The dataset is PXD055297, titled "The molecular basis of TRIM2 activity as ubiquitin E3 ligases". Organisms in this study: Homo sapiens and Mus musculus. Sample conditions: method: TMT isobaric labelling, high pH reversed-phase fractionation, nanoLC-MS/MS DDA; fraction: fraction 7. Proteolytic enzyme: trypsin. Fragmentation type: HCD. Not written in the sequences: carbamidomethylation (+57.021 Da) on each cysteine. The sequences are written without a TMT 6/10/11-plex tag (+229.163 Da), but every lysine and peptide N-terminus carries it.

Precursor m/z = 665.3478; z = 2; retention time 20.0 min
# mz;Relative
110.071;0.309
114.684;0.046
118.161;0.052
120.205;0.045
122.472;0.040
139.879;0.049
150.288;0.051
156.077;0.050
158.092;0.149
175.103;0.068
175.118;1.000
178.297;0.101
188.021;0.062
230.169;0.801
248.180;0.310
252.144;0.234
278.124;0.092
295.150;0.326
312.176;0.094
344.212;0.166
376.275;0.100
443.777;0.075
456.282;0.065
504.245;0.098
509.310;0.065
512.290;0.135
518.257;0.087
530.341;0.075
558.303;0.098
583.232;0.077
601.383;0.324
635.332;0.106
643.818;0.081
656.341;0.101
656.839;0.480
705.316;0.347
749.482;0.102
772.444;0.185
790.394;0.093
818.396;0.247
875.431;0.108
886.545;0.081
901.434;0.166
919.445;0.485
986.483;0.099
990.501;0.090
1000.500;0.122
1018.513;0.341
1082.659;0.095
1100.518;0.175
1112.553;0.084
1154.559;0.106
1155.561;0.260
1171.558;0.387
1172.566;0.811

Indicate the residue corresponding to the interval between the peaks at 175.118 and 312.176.
With a residue mass of 137.059, histidine (H) matches the gap of 137.058.

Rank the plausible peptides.
NCSNLTVHR, probability 0.99

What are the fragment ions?
m/z 110.07: H immonium
m/z 158.09: y1-NH3
m/z 175.12: y1
m/z 230.17: tag ion
m/z 295.15: y2-NH3
m/z 312.18: y2
m/z 344.21: b1
m/z 504.25: b2
m/z 512.29: y4
m/z 656.34: precursor-H2O++
m/z 656.84: precursor-NH3++
m/z 705.32: b4
m/z 818.40: b5
m/z 901.43: b6-H2O
m/z 919.45: b6
m/z 986.48: y8
m/z 1000.50: b7-H2O
m/z 1018.51: b7
m/z 1155.56: b8